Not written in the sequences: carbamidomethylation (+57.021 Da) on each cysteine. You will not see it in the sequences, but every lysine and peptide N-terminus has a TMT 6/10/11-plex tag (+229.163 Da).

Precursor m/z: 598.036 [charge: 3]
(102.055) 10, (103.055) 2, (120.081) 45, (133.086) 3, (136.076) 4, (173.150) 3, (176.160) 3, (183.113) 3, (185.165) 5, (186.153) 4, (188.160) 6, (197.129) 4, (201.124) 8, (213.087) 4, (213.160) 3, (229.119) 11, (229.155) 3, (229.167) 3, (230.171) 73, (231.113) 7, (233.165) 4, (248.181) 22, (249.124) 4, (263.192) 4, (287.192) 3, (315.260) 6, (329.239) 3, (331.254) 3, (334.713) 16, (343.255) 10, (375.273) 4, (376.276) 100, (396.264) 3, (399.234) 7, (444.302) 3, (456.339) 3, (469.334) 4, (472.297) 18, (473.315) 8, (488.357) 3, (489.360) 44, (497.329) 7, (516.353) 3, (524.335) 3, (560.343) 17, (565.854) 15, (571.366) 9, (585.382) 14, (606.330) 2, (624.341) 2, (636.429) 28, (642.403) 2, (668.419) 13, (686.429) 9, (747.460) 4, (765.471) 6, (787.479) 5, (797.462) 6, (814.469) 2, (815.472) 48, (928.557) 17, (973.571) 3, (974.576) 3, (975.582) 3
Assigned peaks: 376.28 y1 +K | 489.36 y2 +L | 636.43 y3 +F | 765.47 y4 +E | 343.26 b1 +L | 472.30 b2 +E | 585.38 b3 +L | 686.43 b4 +T | 815.47 b5 +E | 928.56 b6 +I | 747.46 y4-H2O | 668.42 b4-H2O | 797.46 b5-H2O | 315.26 a1 | 444.30 a2 | 787.48 a5 | 185.17 internal IV-CO | 201.12 internal VE-CO | 213.16 internal IV | 229.12 internal VE | 102.06 Imm-E | 120.08 Imm-F | 230.17 tag ion
Peptide matches:
1. LELTEIVEFLK (very strong)
Monoisotopic mass: 1791.0799 Da | Explained intensity: 70% | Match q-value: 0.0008 | Measured neutral mass: 1791.086 Da | Residues the ladder does not order: none

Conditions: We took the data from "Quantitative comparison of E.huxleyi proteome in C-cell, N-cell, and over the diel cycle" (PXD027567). Sample origin: Emiliania huxleyi. Cells sonicated in SDS buffer, FASP/on-filter tryptic digest, TMT labelling, C18 desalting; nanoLC (EASY-nLC 1000, C18, 4 h gradient) on Q Exactive HF. Digestion of the proteins employed trypsin. Instrument = Q Exactive HF; fragmentation = HCD.